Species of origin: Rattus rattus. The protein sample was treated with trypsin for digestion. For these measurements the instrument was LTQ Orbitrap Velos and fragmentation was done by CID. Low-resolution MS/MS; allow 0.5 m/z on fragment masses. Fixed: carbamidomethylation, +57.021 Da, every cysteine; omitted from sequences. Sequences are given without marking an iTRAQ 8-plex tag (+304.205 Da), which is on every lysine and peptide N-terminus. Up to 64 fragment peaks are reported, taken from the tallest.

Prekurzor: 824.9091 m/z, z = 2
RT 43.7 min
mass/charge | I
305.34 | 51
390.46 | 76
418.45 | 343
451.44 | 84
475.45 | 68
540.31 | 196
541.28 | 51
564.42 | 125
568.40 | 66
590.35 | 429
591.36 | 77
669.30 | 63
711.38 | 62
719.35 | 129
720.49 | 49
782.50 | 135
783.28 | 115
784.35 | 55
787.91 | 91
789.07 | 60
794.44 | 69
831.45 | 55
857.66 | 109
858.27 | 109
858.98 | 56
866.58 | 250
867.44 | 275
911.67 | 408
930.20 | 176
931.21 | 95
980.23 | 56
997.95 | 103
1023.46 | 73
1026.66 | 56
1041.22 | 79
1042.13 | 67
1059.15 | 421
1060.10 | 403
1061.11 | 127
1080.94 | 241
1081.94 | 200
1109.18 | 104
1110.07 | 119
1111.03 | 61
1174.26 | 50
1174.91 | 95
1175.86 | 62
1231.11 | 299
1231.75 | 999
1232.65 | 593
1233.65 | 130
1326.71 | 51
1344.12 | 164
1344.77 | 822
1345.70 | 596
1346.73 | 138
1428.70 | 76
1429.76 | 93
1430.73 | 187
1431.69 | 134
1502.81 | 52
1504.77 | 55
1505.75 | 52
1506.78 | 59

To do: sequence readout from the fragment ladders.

Precursor record: m/z 824.9091 | charge 2+ | neutral mass 1647.804 Da.

y ions, from the C-terminus, starting at water plus a proton (19.018):
y 540.31: +521.29 = an open gap
y 669.30: +128.99 = E
y 930.20: +260.90 = a mass that would fit C(+57.02) + T, or F + N, or M(+15.99) + N
y 1059.15: +128.95 = E
y 1231.75: +172.60 = an open gap
Intact peptide (MH+) less the final y ion: 417.06 = L/I with the terminal +304.21

b ions read from the N-terminal end; the starting point is a proton (1.007):
b1 418.45: +417.44 = L/I with the terminal +304.21
b2 475.45: +57.00 = G
b3 590.35: +114.90 = D
b4 719.35: +129.00 = E
b5 866.58: +147.23 = F

Joining the ladders at b 866.58 and y 669.30: 113.94 = N

What the steps support is LGDEFNE<gap 521.29>; they leave the rest open. Mass does not tell L from I, so L stands for either.

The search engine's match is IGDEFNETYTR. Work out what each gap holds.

Gap 521.29 -> TYTR (521.260)
Total: 1647.805 Da calculated, 1647.804 Da from the precursor.

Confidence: 99%
Fragment assignments:
- a1, 390.46
- b1, 418.45
- b2, 475.45
- y4, 540.31
- y4 iso1, 541.28
- b3, 590.35
- b3 iso1, 591.36
- y5, 669.30
- b4, 719.35
- b4 iso1, 720.49
- b5, 866.58
- y7, 930.20
- y7 iso1, 931.21
- y8, 1059.15
- y10, 1231.75
- y10 iso1, 1232.65